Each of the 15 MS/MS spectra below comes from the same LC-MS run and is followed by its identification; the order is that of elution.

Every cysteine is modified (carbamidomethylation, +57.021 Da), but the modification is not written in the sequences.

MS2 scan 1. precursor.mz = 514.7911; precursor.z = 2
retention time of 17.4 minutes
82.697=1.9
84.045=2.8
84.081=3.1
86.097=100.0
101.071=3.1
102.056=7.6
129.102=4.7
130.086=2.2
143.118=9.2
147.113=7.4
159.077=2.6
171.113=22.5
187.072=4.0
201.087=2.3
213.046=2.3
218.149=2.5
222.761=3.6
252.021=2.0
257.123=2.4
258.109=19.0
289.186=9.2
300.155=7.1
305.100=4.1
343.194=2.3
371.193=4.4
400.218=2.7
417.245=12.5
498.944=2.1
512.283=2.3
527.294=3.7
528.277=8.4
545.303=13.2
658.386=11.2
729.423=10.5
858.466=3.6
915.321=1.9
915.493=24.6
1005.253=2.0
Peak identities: 147.113 [y1 +K], 218.149 [y2 +A], 289.186 [y3 +A], 417.245 [y4 +Q], 545.303 [y5 +Q], 658.386 [y6 +I], 729.423 [y7 +A], 858.466 [y8 +E], 915.493 [y9 +G], 171.113 [b2 +IG], 300.155 [b3 +E], 371.193 [b4 +A], 129.102 [y1-H2O], 130.086 [y1-NH3], 400.218 [y4-NH3], 528.277 [y5-NH3], 143.118 [a2], 343.194 [a4], 159.077 [GE-CO internal], 187.072 [GE internal], 201.087 [EA internal], 257.123 [QQ internal], 258.109 [GEA internal], 84.045 [imm(E-H2O)], 84.081 [imm(K-NH3)], 86.097 [imm(L/I)], 101.071 [imm(Q)], 102.056 [imm(E)]
Sequence: IGEAIQQAAK - high

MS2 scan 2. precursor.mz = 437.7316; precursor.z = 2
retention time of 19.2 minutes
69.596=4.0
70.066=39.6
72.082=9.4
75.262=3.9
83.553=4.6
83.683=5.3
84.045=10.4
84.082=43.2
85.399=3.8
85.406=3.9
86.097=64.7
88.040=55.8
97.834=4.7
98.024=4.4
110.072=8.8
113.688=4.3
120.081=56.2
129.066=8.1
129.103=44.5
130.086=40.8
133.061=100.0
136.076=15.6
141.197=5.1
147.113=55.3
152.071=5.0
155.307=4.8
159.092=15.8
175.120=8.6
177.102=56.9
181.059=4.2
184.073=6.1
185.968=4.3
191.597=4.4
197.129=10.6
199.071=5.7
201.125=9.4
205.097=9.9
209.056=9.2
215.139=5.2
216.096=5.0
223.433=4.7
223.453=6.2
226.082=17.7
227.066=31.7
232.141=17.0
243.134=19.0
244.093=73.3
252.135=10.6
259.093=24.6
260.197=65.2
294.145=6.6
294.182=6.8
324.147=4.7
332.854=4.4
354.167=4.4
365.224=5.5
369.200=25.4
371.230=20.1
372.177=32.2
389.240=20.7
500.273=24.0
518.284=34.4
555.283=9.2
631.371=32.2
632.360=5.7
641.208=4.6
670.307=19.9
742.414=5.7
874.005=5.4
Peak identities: 147.113 [y1 +K], 260.197 [y2 +L], 389.240 [y3 +E], 518.284 [y4 +E], 631.371 [y5 +I], 244.093 [b2 +DQ], 129.103 [y1-H2O], 130.086 [y1-NH3], 371.230 [y3-H2O], 500.273 [y4-H2O], 226.082 [b2-H2O], 227.066 [b2-NH3], 88.040 [a1], 216.096 [a2], 215.139 [IE-CO internal], 243.134 [IE internal], 259.093 [EE internal], 354.167 [IEE-H2O internal], 372.177 [IEE internal], 84.045 [imm(E-H2O)], 84.082 [imm(K-NH3)], 86.097 [imm(L/I)]
Sequence: DQIEELK - high

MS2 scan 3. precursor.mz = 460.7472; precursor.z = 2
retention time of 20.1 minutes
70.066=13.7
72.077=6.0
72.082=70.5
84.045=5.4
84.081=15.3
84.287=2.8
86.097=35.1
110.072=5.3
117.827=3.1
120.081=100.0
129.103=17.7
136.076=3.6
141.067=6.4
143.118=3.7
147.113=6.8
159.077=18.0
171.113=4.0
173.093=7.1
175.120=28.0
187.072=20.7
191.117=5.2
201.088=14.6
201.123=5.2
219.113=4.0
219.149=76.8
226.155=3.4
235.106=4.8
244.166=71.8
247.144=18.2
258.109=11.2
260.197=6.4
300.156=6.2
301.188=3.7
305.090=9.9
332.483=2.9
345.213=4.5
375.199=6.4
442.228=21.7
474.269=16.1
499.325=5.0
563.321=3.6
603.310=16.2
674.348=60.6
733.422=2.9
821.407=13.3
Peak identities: 175.120 [y1 +R], 375.199 [y3 +AE], 474.269 [y4 +V], 603.310 [y5 +E], 674.348 [y6 +A], 821.407 [y7 +F], 247.144 [b2 +VF], 219.149 [a2], 143.118 [VA-CO internal], 171.113 [VA internal], 173.093 [AE-CO internal], 191.117 [FA-CO internal], 201.088 [AE internal], 219.113 [FA internal], 300.156 [AEV internal], 72.082 [imm(V)], 84.045 [imm(E-H2O)], 120.081 [imm(F)]
Sequence: VFAEVAER - high

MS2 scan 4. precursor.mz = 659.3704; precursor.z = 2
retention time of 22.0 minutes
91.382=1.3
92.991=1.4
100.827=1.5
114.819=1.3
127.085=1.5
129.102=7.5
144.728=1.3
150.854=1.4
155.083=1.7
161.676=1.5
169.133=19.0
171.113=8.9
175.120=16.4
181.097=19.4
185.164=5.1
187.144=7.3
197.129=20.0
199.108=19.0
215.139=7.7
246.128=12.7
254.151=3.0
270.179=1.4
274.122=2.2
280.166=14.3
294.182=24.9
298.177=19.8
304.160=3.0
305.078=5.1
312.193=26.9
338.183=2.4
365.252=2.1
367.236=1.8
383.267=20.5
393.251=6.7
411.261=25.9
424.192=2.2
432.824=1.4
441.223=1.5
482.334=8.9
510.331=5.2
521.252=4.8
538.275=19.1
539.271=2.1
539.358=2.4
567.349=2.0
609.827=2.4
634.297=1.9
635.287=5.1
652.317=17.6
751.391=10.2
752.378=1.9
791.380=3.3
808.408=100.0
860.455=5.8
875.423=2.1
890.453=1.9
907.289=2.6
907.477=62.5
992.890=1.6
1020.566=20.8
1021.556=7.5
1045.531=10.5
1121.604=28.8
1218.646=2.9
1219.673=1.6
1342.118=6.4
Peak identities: 175.120 [y1 +R], 304.160 [y2 +E], 441.223 [y3 +H], 538.275 [y4 +P], 652.317 [y5 +N], 751.391 [y6 +V], 808.408 [y7 +G], 907.477 [y8 +V], 1020.566 [y9 +L], 1121.604 [y10 +T], 197.129 [b2 +VP], 298.177 [b3 +T], 411.261 [b4 +L], 510.331 [b5 +V], 567.349 [b6 +G], 424.192 [y3-NH3], 521.252 [y4-NH3], 635.287 [y5-NH3], 791.380 [y7-NH3], 890.453 [y8-NH3], 280.166 [b3-H2O], 393.251 [b4-H2O], 169.133 [a2], 270.179 [a3], 383.267 [a4], 482.334 [a5], 539.358 [a6], 171.113 [PT-CO internal], 181.097 [PT-H2O internal], 187.144 [TL-CO internal], 199.108 [PT internal], 215.139 [TL internal], 294.182 [PTL-H2O internal], 312.193 [PTL internal]
Sequence: VPTLVGVNPHER - high

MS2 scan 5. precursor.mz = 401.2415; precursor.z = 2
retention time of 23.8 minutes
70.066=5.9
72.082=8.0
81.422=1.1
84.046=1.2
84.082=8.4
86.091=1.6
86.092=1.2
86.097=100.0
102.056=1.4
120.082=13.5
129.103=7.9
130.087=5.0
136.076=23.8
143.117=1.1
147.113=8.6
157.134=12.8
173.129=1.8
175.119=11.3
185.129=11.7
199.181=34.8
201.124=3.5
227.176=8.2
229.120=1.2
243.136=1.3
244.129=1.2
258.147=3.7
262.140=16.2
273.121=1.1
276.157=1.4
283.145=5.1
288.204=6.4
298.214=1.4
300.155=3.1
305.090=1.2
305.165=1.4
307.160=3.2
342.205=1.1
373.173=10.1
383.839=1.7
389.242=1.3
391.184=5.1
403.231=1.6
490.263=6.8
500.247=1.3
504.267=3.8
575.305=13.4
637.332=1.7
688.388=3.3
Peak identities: 147.113 [y1 +K], 262.140 [y2 +D], 391.184 [y3 +E], 504.267 [y4 +L], 575.305 [y5 +A], 688.388 [y6 +L], 227.176 [b2 +LL], 298.214 [b3 +A], 129.103 [y1-H2O], 130.087 [y1-NH3], 244.129 [y2-H2O], 373.173 [y3-H2O], 199.181 [a2], 157.134 [LA-CO internal], 185.129 [LA internal], 243.136 [LE internal], 84.046 [imm(E-H2O)], 84.082 [imm(K-NH3)], 86.097 [imm(L/I)], 102.056 [imm(E)]
Sequence: LLALEDK - high

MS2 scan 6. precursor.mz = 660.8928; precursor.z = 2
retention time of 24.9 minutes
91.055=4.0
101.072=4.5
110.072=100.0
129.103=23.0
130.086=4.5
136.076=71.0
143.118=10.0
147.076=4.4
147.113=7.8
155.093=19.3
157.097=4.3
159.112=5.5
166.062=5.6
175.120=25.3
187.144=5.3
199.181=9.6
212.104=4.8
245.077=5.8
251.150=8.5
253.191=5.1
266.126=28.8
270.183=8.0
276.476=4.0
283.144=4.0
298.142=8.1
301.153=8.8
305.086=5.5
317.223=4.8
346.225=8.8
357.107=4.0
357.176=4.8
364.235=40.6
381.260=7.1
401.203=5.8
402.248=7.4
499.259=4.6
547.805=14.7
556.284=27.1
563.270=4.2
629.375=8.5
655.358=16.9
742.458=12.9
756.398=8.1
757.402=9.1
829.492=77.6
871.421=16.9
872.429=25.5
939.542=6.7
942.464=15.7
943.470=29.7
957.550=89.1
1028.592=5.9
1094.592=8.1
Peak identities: 175.120 [y1 +R], 402.248 [y3 +NI], 629.375 [y5 +QV], 742.458 [y6 +L], 829.492 [y7 +S], 957.550 [y8 +Q], 547.805 [y9 2+ +H], 364.235 [b3 +LLH], 939.542 [y8-H2O], 346.225 [b3-H2O], 199.181 [a2], 251.150 [LH internal], 266.126 [HQ internal], 101.072 [imm(Q)], 110.072 [imm(H)]
Sequence: LLHQSLQVNIR - high

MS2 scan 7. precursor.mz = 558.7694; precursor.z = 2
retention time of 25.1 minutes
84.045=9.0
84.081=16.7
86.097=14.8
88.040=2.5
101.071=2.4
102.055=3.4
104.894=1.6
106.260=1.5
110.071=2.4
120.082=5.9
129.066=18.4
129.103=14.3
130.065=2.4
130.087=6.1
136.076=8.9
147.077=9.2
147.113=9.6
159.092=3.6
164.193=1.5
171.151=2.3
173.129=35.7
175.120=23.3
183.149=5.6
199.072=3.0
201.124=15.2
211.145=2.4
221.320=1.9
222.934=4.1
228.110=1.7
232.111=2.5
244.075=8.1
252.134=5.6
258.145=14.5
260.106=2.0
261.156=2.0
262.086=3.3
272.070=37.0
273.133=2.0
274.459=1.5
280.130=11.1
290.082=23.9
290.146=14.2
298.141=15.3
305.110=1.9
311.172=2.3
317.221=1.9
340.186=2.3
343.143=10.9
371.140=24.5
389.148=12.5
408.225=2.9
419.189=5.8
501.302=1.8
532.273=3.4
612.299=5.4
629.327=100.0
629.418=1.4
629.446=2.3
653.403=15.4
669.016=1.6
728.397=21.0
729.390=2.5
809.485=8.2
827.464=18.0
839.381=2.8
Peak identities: 175.120 [y1 +R], 290.146 [y2 +D], 419.189 [y3 +E], 532.273 [y4 +I], 629.327 [y5 +P], 728.397 [y6 +V], 827.464 [y7 +V], 290.082 [b2 +EC], 389.148 [b3 +V], 612.299 [y5-NH3], 272.070 [b2-H2O], 371.140 [b3-H2O], 102.055 [a1], 262.086 [a2], 183.149 [PI-CO internal], 211.145 [PI internal], 232.111 [CV-CO internal], 260.106 [CV internal], 340.186 [PIE internal], 84.045 [imm(E-H2O)], 86.097 [imm(L/I)], 88.040 [imm(D)]
Sequence: ECVVPIEDR - fairly high

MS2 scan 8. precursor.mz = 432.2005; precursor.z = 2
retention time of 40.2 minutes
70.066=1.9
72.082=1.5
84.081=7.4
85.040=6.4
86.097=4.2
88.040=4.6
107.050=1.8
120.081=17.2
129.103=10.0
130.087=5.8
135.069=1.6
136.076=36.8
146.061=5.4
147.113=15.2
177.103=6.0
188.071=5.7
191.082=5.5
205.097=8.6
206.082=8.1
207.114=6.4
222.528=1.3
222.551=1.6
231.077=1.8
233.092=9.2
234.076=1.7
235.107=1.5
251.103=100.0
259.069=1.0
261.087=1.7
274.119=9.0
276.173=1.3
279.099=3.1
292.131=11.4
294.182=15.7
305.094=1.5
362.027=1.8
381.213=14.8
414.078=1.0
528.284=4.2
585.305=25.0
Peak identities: 147.113 [y1 +K], 294.182 [y2 +F], 381.213 [y3 +S], 528.284 [y4 +F], 585.305 [y5 +G], 279.099 [b2 +DY], 129.103 [y1-H2O], 130.087 [y1-NH3], 276.173 [y2-H2O], 261.087 [b2-H2O], 88.040 [a1], 251.103 [a2], 177.103 [GF-CO internal], 205.097 [GF internal], 207.114 [FS-CO internal], 235.107 [FS internal], 274.119 [GFS-H2O internal], 292.131 [GFS internal], 84.081 [imm(K-NH3)], 120.081 [imm(F)], 136.076 [imm(Y)]
Sequence: DYGFSFK - high

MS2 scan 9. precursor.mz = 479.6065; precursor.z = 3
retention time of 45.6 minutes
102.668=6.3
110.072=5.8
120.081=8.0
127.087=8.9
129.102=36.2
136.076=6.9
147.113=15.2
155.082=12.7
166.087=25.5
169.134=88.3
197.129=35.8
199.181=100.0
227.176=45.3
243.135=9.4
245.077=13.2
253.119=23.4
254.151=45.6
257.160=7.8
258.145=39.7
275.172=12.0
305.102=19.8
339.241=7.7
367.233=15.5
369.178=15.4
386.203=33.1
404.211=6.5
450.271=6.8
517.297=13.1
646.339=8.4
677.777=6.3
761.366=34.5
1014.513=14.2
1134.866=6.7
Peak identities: 147.113 [y1 +K], 275.172 [y2 +Q], 404.211 [y3 +E], 517.297 [y4 +I], 646.339 [y5 +E], 761.366 [y6 +D], 1014.513 [y9 +GPV], 227.176 [b2 +IL], 129.102 [y1-H2O], 257.160 [y2-H2O], 258.145 [y2-NH3], 386.203 [y3-H2O], 199.181 [a2], 127.087 [GP-CO internal], 155.082 [GP internal], 169.134 [PV-CO internal], 197.129 [PV internal], 243.135 [EI internal], 245.077 [DE internal], 254.151 [PVG internal], 367.233 [LPVG internal], 369.178 [GPVD internal], 450.271 [PVGPV internal]
Sequence: ILPVGPVDEIEQK - high

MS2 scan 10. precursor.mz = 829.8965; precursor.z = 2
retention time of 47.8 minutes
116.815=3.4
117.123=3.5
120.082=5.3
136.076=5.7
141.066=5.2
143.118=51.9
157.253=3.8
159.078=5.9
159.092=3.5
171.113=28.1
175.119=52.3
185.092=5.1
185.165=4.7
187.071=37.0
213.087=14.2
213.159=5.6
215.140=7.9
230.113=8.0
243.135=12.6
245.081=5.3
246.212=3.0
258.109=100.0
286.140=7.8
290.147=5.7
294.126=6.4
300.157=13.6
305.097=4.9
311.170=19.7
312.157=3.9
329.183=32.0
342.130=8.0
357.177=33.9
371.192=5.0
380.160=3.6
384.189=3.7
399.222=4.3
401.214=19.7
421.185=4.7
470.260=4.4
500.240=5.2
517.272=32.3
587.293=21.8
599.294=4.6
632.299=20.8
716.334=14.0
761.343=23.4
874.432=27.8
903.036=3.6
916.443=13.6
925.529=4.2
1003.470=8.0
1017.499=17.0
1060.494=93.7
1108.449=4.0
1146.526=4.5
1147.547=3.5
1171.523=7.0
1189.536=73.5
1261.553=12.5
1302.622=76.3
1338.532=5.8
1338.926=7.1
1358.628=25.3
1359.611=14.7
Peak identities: 175.119 [y1 +R], 290.147 [y2 +D], 517.272 [y4 +NL], 632.299 [y5 +D], 761.343 [y6 +E], 874.432 [y7 +L], 1003.470 [y8 +E], 1060.494 [y9 +G], 1189.536 [y10 +E], 1302.622 [y11 +L], 187.071 [b2 +AD], 258.109 [b3 +A], 357.177 [b4 +V], 470.260 [b5 +L], 500.240 [y4-NH3], 1171.523 [y10-H2O], 159.078 [a2], 230.113 [a3], 329.183 [a4], 143.118 [AV-CO internal], 171.113 [AV internal], 185.165 [VL-CO internal], 213.159 [VL internal], 215.140 [LE-CO internal], 243.135 [LE internal], 286.140 [DAV internal], 300.157 [LEG internal], 399.222 [DAVL internal]
Sequence: ADAVLEGELEDNLDR - high

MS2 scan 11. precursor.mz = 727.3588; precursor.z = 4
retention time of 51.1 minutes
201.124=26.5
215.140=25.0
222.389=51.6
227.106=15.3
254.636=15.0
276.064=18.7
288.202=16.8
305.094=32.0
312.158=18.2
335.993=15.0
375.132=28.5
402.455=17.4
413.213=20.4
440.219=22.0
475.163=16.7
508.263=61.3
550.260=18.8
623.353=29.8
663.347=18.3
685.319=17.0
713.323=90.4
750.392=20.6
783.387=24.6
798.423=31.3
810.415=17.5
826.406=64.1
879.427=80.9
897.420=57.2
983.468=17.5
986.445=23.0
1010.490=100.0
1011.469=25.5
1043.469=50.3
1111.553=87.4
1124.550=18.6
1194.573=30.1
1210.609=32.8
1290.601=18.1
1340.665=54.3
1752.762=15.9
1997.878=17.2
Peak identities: 413.213 [y3 +HEK], 623.353 [y5 +PL], 783.387 [y6 +C], 897.420 [y7 +N], 1111.553 [y9 +TI], 1210.609 [y10 +V], 508.263 [b4], 254.636 [b4 2+], 750.392 [b6 +LE], 879.427 [b7 +E], 440.219 [b7 2+], 1010.490 [b8 +M], 1194.573 [b10 +LA], 201.124 [VT internal], 215.140 [TI internal], 276.064 [CD internal], 375.132 [CDV internal], 475.163 [AQCD internal]
Sequence: RVHDLEEMLAQCDVVTINCPLHEK - fairly high

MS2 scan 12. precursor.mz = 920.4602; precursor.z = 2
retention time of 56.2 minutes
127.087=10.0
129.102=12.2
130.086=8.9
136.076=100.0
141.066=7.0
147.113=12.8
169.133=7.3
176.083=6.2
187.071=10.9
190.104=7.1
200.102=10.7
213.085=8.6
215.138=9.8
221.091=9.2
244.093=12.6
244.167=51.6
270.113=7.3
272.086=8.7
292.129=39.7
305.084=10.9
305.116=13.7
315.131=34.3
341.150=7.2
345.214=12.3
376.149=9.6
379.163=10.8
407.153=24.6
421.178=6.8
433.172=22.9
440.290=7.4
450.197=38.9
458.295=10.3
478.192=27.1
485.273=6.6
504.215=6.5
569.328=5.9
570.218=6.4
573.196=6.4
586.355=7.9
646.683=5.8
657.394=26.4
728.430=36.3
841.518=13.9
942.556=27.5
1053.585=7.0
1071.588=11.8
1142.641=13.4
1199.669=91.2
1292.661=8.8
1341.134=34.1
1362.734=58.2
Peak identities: 147.113 [y1 +K], 244.167 [y2 +P], 345.214 [y3 +T], 458.295 [y4 +L], 586.355 [y5 +Q], 657.394 [y6 +A], 728.430 [y7 +A], 841.518 [y8 +I], 942.556 [y9 +T], 1142.641 [y11 +AE], 1199.669 [y12 +G], 1362.734 [y13 +Y], 187.071 [b2 +AD], 315.131 [b4 +AG], 478.192 [b5 +Y], 129.102 [y1-H2O], 130.086 [y1-NH3], 440.290 [y4-H2O], 569.328 [y5-NH3], 1053.585 [y10-H2O], 450.197 [a5], 200.102 [AQ internal], 215.138 [TI internal], 221.091 [GY internal], 244.093 [DAG internal], 292.129 [AGY internal], 407.153 [DAGY internal], 136.076 [imm(Y)]
Sequence: ADAGYYGAETIAAQLTPK - high

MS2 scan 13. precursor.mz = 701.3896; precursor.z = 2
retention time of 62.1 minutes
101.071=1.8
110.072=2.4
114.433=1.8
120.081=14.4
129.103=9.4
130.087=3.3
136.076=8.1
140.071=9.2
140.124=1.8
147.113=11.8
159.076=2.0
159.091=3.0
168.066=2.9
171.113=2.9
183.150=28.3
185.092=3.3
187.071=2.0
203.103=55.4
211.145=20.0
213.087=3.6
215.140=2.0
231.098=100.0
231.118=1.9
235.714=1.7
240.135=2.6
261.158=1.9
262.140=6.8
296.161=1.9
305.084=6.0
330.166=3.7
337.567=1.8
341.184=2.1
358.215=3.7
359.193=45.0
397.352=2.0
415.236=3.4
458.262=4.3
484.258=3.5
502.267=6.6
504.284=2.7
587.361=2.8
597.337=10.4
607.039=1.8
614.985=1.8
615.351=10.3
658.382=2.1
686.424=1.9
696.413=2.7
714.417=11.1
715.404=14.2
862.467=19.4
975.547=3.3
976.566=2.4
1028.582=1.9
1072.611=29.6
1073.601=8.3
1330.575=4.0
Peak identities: 147.113 [y1 +K], 262.140 [y2 +D], 359.193 [y3 +P], 458.262 [y4 +V], 658.382 [y6 +SI], 715.404 [y7 +G], 862.467 [y8 +F], 975.547 [y9 +L], 1072.611 [y10 +P], 231.098 [b2 +TE], 330.166 [b3 +V], 129.103 [y1-H2O], 130.087 [y1-NH3], 341.184 [y3-H2O], 213.087 [b2-H2O], 203.103 [a2], 183.150 [PL-CO internal], 211.145 [PL internal], 261.158 [LF internal], 358.215 [PLF internal], 415.236 [PLFG internal], 502.267 [PLFGS internal], 615.351 [PLFGSI internal], 120.081 [imm(F)]
Sequence: TEVPLFGSIVPDK - high

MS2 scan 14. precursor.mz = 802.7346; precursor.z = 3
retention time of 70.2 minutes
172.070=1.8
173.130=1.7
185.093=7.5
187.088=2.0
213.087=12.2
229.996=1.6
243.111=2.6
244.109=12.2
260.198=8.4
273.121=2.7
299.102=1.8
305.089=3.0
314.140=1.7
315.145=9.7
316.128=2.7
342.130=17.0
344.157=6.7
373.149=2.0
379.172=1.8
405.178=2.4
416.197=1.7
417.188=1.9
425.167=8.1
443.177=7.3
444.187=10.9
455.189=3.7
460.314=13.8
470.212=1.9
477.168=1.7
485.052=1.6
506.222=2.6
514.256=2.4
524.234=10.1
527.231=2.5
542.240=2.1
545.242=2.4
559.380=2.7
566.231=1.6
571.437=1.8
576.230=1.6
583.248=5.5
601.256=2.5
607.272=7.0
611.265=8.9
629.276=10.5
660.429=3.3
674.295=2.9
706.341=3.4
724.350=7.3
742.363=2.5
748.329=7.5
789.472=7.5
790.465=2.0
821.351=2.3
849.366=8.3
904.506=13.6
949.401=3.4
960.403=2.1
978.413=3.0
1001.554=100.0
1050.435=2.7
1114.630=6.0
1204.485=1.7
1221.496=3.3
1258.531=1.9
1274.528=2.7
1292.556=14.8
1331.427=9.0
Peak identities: 260.198 [y2 +LK], 460.314 [y4 +SI], 559.380 [y5 +V], 660.429 [y6 +T], 789.472 [y7 +E], 904.506 [y8 +D], 1001.554 [y9 +P], 1114.630 [y10 +L], 315.145 [b3 +AGW], 444.187 [b4 +E], 545.242 [b5 +T], 821.351 [b7 +FE], 949.401 [b8 +Q], 1050.435 [b9 +T], 1221.496 [b11 +GN], 1292.556 [b12 +A], 527.231 [b5-H2O], 674.295 [b6-H2O], 1204.485 [b11-NH3], 1274.528 [b12-H2O], 172.070 [GN internal], 185.093 [PD-CO internal], 213.087 [PD internal], 243.111 [GNA internal], 244.109 [GW internal], 273.121 [TGN internal], 316.128 [WE internal], 342.130 [PDE internal], 344.157 [TGNA internal], 373.149 [GWE internal], 405.178 [FEQ internal], 443.177 [PDET internal], 506.222 [TFEQ internal], 629.276 [PDETVS internal]
Sequence: AGWETFEQTGNALPDETVSILK - high

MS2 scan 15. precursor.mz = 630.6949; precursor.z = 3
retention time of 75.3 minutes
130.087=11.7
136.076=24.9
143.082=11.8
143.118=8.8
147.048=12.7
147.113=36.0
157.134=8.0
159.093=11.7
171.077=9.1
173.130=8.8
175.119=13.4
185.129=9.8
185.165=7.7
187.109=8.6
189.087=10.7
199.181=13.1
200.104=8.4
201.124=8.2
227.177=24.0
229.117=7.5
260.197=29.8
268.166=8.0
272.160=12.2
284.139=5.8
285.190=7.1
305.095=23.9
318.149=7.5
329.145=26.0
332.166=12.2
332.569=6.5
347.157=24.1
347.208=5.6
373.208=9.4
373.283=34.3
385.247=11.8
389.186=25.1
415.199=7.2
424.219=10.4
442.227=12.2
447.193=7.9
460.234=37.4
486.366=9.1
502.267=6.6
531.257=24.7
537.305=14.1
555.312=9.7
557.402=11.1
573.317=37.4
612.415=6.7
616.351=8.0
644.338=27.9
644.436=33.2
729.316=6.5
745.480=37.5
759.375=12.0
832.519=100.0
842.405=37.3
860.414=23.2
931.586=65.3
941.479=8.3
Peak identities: 147.113 [y1 +K], 260.197 [y2 +I], 373.283 [y3 +L], 486.366 [y4 +I], 557.402 [y5 +A], 644.436 [y6 +S], 745.480 [y7 +T], 832.519 [y8 +S], 931.586 [y9 +V], 143.082 [b2 +AA], 200.104 [b3 +G], 531.257 [b6 +LM[+15.9949]A], 644.338 [b7 +I], 759.375 [b8 +D], 860.414 [b9 +T], 130.087 [y1-NH3], 842.405 [b9-H2O], 941.479 [b10-H2O], 616.351 [a7], 157.134 [AI-CO internal], 171.077 [ST-H2O internal], 173.130 [TV-CO internal], 185.129 [AI internal], 187.109 [VS internal], 189.087 [ST internal], 199.181 [IL-CO internal], 201.124 [TV internal], 227.177 [IL internal], 229.117 [ID internal], 272.160 [SAI internal], 318.149 [GLM[+15.9949] internal], 332.166 [LM[+15.9949]A internal], 347.157 [STSA internal], 373.208 [TSAI internal], 385.247 [SAIL internal], 389.186 [AGLM[+15.9949] internal], 447.193 [M[+15.9949]AID internal]
Sequence: AAGLM[+15.9949]AIDTVVSTSAILIK - high

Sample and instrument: Derived from Sordaria macrospora. Experimental condition: genotype: wild type; medium: SWG medium. Enzyme used for proteolysis: trypsin. The spectra come from Q Exactive HF, and fragmentation was by HCD.